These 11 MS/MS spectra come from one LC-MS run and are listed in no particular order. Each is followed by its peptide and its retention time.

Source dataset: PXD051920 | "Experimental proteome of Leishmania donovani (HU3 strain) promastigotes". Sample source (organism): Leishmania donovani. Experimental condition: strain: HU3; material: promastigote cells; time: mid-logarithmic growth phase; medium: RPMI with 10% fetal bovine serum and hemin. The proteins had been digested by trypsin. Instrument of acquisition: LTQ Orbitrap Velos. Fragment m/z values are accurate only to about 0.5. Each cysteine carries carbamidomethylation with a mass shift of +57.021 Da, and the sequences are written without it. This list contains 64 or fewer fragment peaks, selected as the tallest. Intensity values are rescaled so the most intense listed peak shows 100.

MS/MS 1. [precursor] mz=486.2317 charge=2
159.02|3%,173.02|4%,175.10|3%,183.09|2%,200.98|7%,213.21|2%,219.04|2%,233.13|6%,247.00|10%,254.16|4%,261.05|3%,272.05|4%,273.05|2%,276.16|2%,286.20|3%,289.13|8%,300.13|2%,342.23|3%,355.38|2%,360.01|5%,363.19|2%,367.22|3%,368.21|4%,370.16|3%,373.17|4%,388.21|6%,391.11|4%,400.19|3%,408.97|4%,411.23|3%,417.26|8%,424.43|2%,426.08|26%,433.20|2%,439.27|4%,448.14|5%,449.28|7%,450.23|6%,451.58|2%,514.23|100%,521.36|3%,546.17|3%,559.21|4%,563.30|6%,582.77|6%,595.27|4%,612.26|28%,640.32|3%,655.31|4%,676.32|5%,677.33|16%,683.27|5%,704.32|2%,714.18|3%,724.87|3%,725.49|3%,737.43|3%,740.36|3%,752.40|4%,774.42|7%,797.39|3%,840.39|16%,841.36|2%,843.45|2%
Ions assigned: 175.10 [y1] | 289.13 [y2] | 426.08 [y3] | 612.26 [y4] | 840.39 [y6] | 247.00 [b2] | 546.17 [b4] | 683.27 [b5] | 797.39 [b6] | 272.05 [y2-NH3] | 595.27 [y4-NH3] | 219.04 [a2] | 159.02 [Imm-W] | 841.36 [y6 isotope]
Call: MDIWHNR [very strong]
Eluted at 65.1 min

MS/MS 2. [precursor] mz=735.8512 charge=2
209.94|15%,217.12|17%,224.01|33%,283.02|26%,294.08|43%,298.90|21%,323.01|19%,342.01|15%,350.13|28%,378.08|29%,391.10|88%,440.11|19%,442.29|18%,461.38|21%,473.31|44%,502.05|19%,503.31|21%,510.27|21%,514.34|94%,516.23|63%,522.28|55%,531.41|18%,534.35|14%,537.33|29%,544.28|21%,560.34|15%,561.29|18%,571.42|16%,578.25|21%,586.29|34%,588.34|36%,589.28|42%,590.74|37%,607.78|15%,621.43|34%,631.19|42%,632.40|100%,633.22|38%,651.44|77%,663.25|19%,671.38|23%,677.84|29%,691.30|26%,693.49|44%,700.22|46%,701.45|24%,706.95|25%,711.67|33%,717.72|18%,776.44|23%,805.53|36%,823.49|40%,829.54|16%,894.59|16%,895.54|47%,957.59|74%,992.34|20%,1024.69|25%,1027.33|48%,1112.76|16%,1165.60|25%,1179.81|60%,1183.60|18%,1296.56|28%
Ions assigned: 514.34 [y4] | 651.44 [y5] | 823.49 [y7] | 894.59 [y8] | 1179.81 [y11] | 957.59 [b9] | 1296.56 [b12]
Call: MCPSTAATHPLER [very strong]
Eluted at 52.6 min

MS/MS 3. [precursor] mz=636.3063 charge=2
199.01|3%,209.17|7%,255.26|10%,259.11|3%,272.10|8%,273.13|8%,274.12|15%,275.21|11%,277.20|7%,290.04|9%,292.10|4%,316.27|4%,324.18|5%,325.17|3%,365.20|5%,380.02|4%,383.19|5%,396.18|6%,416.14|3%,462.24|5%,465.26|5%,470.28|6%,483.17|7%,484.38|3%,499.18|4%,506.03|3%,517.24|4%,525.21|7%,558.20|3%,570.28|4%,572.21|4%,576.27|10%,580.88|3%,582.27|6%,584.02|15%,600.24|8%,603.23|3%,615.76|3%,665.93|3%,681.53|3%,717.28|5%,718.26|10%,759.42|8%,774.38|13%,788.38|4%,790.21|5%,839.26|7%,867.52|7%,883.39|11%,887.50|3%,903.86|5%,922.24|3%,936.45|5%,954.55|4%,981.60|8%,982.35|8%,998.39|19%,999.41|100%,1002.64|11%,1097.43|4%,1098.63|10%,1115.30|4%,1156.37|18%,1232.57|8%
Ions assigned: 274.12 [y2] | 517.24 [y4] | 717.28 [y6] | 774.38 [y7] | 1156.37 [y10] | 272.10 [b2] | 998.39 [b9] | 1097.43 [b10] | 499.18 [y4-H2O] | 982.35 [y9-H2O] | 470.28 [a4]
Call: DRPEGAENEVR [very strong]
Eluted at 24.2 min

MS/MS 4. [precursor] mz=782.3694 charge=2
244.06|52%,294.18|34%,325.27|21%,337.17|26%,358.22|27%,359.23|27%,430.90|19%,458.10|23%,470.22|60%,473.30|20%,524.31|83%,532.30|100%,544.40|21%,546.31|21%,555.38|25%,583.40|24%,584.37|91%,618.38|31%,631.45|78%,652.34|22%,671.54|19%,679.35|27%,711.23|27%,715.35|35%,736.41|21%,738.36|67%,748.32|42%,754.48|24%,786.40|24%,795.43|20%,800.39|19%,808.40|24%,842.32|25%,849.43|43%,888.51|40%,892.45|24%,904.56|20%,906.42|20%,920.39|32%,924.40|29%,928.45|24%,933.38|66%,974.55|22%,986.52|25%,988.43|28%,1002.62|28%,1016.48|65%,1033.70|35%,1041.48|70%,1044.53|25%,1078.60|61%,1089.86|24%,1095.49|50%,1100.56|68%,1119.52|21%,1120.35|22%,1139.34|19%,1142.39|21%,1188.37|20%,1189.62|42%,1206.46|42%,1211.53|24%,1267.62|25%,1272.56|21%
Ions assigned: 358.22 [y3] | 544.40 [y5] | 631.45 [y6] | 849.43 [y8] | 986.52 [y9] | 715.35 [b5] | 786.40 [b6] | 933.38 [b7] | 1119.52 [b9] | 1206.46 [b10] | 1188.37 [b10-H2O]
Call: [Acetyl]-MQEFHAFSVSPNK [very strong]
Eluted at 141.9 min

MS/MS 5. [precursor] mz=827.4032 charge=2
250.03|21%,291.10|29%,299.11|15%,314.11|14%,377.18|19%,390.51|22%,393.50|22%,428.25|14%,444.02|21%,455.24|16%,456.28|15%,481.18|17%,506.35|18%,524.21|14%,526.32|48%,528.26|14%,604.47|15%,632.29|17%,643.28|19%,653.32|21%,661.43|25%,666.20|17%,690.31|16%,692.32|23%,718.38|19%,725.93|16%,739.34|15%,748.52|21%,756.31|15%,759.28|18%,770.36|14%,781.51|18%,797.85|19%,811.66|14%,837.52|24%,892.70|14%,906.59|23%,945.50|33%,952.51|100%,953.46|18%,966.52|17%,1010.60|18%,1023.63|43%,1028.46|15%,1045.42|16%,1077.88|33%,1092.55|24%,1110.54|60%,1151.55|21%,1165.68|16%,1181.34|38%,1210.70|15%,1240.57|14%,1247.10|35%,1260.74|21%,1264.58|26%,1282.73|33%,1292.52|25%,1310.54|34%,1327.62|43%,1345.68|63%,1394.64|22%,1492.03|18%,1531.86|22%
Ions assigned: 291.10 [y3] | 390.51 [y4] | 666.20 [y6] | 837.52 [y8] | 952.51 [y9] | 1023.63 [y10] | 1110.54 [y11] | 1181.34 [y12] | 1282.73 [y13] | 1151.55 [b11] | 1264.58 [b12] | 1092.55 [y11-H2O] | 455.24 [b4-H2O] | 526.32 [b5-H2O] | 1345.68 [b13-H2O] | 953.46 [y9 isotope]
Call: GQWTASADNGYLVSGK [very strong]
Eluted at 103.3 min

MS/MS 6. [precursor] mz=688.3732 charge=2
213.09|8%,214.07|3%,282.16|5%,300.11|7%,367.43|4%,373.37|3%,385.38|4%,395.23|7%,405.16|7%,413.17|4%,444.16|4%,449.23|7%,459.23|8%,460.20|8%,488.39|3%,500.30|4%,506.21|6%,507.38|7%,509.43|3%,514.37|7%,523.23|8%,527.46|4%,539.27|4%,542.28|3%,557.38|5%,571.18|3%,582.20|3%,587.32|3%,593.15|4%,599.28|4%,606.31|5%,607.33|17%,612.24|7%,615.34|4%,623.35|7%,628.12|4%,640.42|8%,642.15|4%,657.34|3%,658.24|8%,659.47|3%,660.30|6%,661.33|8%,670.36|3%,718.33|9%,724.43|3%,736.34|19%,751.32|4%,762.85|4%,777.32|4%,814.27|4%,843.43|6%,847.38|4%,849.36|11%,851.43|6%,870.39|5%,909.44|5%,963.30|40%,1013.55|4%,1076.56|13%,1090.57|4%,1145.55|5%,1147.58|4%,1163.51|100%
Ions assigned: 405.16 [y3] | 506.21 [y4] | 607.33 [y5] | 736.34 [y6] | 849.36 [y7] | 963.30 [y8] | 1076.56 [y9] | 1163.51 [y10] | 582.20 [y10^2+] | 213.09 [b2] | 300.11 [b3] | 413.17 [b4] | 640.42 [b6] | 870.39 [b8] | 718.33 [y6-H2O] | 1145.55 [y10-H2O] | 282.16 [b3-H2O] | 395.23 [b4-H2O] | 623.35 [b6-NH3] | 751.32 [b7-H2O]
Call: IVSINLETTEEK [very strong]
Eluted at 100.2 min

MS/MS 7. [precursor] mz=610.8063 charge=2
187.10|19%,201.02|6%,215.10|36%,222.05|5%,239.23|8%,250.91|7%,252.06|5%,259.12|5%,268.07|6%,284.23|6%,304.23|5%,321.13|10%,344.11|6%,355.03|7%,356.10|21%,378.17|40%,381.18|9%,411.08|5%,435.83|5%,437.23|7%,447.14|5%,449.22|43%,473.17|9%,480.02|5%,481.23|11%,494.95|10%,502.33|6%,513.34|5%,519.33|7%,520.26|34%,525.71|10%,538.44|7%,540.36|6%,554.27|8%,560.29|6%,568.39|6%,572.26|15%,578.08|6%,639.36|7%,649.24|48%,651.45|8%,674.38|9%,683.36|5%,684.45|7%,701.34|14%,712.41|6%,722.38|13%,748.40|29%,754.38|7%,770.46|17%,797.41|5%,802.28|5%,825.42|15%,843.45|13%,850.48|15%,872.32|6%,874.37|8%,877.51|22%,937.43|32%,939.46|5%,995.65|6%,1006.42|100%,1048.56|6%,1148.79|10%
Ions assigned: 378.17 [y3] | 449.22 [y4] | 520.26 [y5] | 649.24 [y6] | 748.40 [y7] | 877.51 [y8] | 1006.42 [y9] | 560.29 [y10^2+] | 215.10 [b2] | 344.11 [b3] | 473.17 [b4] | 572.26 [b5] | 701.34 [b6] | 843.45 [b8] | 494.95 [y9-H2O^2+] | 554.27 [b5-H2O] | 683.36 [b6-H2O] | 754.38 [b7-H2O] | 825.42 [b8-H2O] | 187.10 [a2]
Call: TIEEVEAACAK [strong]
Eluted at 57.7 min

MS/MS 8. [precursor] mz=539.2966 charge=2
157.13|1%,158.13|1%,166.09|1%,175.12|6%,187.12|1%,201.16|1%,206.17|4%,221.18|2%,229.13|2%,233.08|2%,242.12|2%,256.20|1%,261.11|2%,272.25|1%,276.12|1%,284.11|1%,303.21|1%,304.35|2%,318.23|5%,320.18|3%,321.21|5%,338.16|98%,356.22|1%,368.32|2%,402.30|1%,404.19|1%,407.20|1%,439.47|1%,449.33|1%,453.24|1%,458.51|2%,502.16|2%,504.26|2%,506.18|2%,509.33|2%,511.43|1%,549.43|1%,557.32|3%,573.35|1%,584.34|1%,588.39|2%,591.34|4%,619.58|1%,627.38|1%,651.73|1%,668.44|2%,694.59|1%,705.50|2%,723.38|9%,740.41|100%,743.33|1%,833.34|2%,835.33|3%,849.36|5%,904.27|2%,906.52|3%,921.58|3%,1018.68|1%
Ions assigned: 175.12 [y1] | 338.16 [y2] | 921.58 [y7] | 740.41 [b6] | 320.18 [y2-H2O] | 321.21 [y2-NH3] | 723.38 [b6-NH3]
Call: RVQLQDYR [very strong]
Eluted at 46.1 min

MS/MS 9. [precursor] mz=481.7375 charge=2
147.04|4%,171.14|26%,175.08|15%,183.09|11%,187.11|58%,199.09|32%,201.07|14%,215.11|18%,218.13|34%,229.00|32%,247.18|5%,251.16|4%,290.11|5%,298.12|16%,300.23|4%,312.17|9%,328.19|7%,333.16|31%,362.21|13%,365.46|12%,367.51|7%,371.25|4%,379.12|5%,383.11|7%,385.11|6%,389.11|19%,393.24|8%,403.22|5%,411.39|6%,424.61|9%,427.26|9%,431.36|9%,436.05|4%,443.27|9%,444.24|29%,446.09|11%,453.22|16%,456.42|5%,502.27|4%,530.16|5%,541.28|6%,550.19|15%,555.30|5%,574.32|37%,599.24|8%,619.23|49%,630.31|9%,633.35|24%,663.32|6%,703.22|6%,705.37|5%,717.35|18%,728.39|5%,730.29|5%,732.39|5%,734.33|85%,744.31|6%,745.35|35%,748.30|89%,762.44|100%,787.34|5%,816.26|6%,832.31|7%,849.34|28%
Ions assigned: 147.04 [y1] | 218.13 [y2] | 333.16 [y3] | 574.32 [y5] | 734.33 [y6] | 849.34 [y7] | 229.00 [b2] | 389.11 [b3] | 502.27 [b4] | 630.31 [b5] | 745.35 [b6] | 816.26 [b7] | 443.27 [y4-H2O] | 444.24 [y4-NH3] | 832.31 [y7-NH3] | 371.25 [b3-H2O] | 201.07 [a2 or y2-NH3] | 717.35 [y6-NH3 or a6]
Call: LDCLQDAK [very strong]
Eluted at 40.5 min

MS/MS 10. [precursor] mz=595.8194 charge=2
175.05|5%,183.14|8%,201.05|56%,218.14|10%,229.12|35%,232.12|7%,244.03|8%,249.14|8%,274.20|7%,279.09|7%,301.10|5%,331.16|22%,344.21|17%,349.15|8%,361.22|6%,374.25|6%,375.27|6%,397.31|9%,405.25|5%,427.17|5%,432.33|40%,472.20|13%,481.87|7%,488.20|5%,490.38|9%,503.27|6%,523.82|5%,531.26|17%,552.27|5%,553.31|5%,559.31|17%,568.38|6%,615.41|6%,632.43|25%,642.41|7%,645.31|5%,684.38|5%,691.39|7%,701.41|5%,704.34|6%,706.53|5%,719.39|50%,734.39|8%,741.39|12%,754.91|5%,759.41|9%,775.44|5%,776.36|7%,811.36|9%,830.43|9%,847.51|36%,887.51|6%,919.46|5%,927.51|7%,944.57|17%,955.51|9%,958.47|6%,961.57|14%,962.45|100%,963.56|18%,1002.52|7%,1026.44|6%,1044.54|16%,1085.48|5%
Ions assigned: 218.14 [y2] | 331.16 [y3] | 432.33 [y4] | 531.26 [y5] | 632.43 [y6] | 719.39 [y7] | 847.51 [y8] | 962.45 [y9] | 481.87 [y9^2+] | 229.12 [b2] | 344.21 [b3] | 472.20 [b4] | 559.31 [b5] | 759.41 [b7] | 1044.54 [b10] | 615.41 [y6-NH3] | 701.41 [y7-H2O] | 830.43 [y8-NH3] | 944.57 [y9-H2O] | 642.41 [b6-H2O] | 741.39 [b7-H2O] | 955.51 [b9-H2O] | 1026.44 [b10-H2O] | 201.05 [a2] | 963.56 [y9 isotope]
Call: DIDQSTVTLAK [very strong]
Eluted at 74.7 min

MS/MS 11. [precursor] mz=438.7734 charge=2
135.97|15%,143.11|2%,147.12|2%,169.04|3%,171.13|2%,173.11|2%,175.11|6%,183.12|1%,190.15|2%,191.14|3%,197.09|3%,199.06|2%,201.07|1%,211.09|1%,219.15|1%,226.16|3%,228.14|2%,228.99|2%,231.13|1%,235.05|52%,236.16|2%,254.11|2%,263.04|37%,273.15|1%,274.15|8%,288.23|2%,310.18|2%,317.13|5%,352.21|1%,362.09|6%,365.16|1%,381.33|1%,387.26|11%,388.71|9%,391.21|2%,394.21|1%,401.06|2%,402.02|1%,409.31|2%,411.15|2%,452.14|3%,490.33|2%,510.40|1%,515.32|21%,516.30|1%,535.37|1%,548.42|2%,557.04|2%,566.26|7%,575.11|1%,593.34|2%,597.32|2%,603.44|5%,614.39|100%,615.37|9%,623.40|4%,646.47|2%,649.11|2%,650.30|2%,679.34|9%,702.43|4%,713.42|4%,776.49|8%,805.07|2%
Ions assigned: 175.11 [y1] | 274.15 [y2] | 387.26 [y3] | 515.32 [y4] | 614.39 [y5] | 713.42 [y6] | 263.04 [b2] | 362.09 [b3] | 490.33 [b4] | 603.44 [b5] | 702.43 [b6] | 597.32 [y5-NH3] | 235.05 [a2] | 516.30 [y4 isotope] | 615.37 [y5 isotope]
Call: YVVQLVR [very strong]
Eluted at 87.1 min